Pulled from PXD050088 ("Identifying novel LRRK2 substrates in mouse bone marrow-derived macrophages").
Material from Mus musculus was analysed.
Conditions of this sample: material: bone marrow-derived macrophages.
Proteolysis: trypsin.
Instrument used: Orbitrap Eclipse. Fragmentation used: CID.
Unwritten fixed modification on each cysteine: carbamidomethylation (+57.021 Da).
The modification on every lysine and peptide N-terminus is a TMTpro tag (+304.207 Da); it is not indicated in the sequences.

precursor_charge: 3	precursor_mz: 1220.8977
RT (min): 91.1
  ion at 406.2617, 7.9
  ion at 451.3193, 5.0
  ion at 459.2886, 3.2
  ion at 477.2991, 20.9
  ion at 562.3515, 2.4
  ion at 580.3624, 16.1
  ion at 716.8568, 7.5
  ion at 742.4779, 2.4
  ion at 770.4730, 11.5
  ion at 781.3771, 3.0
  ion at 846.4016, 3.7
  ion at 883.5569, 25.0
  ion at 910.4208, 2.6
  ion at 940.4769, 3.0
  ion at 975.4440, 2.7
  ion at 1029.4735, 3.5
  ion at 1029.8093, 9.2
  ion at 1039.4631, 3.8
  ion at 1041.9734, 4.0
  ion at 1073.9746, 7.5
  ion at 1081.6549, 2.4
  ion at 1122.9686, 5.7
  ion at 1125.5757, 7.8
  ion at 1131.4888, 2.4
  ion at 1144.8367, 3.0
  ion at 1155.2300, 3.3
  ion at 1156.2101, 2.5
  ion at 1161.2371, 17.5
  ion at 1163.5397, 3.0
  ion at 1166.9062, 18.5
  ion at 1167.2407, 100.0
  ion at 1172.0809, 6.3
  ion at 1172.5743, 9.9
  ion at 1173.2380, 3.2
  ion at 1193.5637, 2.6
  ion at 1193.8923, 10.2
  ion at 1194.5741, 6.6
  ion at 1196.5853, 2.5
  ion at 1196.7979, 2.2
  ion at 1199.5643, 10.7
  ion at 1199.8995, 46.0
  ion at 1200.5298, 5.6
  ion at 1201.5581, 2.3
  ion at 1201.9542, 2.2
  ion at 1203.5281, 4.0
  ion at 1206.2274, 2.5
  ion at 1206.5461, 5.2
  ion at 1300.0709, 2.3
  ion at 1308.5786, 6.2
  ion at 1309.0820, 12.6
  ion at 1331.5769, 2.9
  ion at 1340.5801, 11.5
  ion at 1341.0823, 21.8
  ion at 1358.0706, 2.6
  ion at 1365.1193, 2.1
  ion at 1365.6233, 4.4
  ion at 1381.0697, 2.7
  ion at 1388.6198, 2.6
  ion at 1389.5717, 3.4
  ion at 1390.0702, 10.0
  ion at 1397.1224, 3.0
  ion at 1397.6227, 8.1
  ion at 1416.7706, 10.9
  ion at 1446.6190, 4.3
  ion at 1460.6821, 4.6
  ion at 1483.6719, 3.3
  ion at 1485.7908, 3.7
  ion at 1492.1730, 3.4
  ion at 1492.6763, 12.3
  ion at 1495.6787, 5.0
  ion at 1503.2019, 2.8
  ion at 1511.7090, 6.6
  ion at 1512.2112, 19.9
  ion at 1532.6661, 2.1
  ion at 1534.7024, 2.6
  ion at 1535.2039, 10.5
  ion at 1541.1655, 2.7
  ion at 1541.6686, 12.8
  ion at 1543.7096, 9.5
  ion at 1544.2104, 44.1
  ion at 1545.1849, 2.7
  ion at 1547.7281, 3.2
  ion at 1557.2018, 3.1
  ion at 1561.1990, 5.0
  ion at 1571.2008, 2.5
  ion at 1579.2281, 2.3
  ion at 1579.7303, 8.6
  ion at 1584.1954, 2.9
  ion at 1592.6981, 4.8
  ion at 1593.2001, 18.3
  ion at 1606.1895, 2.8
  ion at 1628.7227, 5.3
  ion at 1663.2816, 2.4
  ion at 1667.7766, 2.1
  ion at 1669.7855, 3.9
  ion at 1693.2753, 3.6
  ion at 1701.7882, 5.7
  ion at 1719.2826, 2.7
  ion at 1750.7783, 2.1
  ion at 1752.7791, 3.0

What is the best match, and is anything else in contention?
TAPPVLPTGYDS[Phospho]EEEEESRPM[Oxidation]SYDEK
Match probability: 98%

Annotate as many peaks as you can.
b6+ at 883.5569, y20-H3PO4++ M+1 at 1341.0823, b2+ at 477.2991, y2+ at 580.3624, b5+ at 770.4730, y20-H3PO4++ at 1340.5801, b11+ at 1416.7706, parent-CH4SO+++ at 1199.5643, y20++ M+1 at 1390.0702, y21-H3PO4++ M+1 at 1397.6227, b1+ at 406.2617, y7-CH4SO+ at 1125.5757, y15-H3PO4++ at 1073.9746, y9++ at 716.8568, y15++ at 1122.9686, y1+ at 451.3193, y24++ at 1592.6981, y14++ at 1039.4631, b12-H3PO4+ at 1485.7908, y20++ at 1389.5717, b24-H3PO4++ at 1492.1730, b2-H2O+ at 459.2886, y21-H3PO4++ at 1397.1224, y10++ at 781.3771, y24-NH3++ at 1584.1954, b24++ at 1541.1655, y12++ at 910.4208, b8+ at 1081.6549, y2-H2O+ at 562.3515, y16-H3PO4++ at 1131.4888, a5+ at 742.4779, y25-H3PO4++ at 1579.2281

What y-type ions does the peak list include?
y1, y2, y9, y10, y12, y14, y15, y20 and y24.

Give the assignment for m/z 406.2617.
Ion: b1+. m/z: 406.2617. Corresponds to the first residue (T), charge 1+.